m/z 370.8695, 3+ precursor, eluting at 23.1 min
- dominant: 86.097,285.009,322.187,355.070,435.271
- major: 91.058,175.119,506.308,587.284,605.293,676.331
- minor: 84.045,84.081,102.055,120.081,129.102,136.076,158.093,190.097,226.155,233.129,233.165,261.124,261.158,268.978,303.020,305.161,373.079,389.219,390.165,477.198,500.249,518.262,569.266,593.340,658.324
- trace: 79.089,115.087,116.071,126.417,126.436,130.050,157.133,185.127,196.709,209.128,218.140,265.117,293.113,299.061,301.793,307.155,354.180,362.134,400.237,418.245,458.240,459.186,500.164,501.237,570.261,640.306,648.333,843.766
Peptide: KPYESALFR
Confidence: 0.99
Runners-up: -
Modified residues: none | Chemical formula: C52H79N13O14 | Monoisotopic mass: 1109.5869 Da | Error: -0.2 ppm | Bond coverage: 7 of 8 | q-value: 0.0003 | Source protein: Fatty acid synthase subunit beta (SMACR_00840, A0A8S8ZKQ6) | Protein positions: 152-160 | Species: Sordaria macrospora | Peptide ends: one end was not made by the enzyme | Order taken from the database: K1-P2
Annotated peaks:
- Imm-E-H2O, 84.045
- Imm-K-NH3, 84.081
- Imm-L/I, 86.097
- Imm-E, 102.055
- Imm-F, 120.081
- Imm-Y, 136.076
- int(AL-CO), 157.133
- y1-NH3, 158.093
- y1, 175.119
- int(AL), 185.127
- b2-NH3, 209.128
- y3++, 218.140
- b2, 226.155
- int(PY-CO), 233.129
- int(LF-CO), 233.165
- int(PY), 261.124
- int(LF), 261.158
- int(YE-CO), 265.117
- int(YE), 293.113
- y2-NH3, 305.161
- y2, 322.187
- b3, 389.219
- int(PYE), 390.165
- y3-NH3, 418.245
- y3, 435.271
- int(PYES), 477.198
- b4-H2O, 500.249
- b4-NH3, 501.237
- y4, 506.308
- b4, 518.262
- b5-H2O, 587.284
- y5, 593.340
- b5, 605.293
- a6, 648.333
- b6-H2O, 658.324
- b6, 676.331

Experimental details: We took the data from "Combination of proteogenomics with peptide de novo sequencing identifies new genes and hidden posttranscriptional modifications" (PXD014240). Material from Sordaria macrospora was analysed. Conditions of this sample: strain: R19027 (wild type); genotype: wild type; genome: PRJNA391581; material: mycelium; time: 7 days; medium: BMM liquid medium; method: trypsin digestion, pH 8. Digested with trypsin.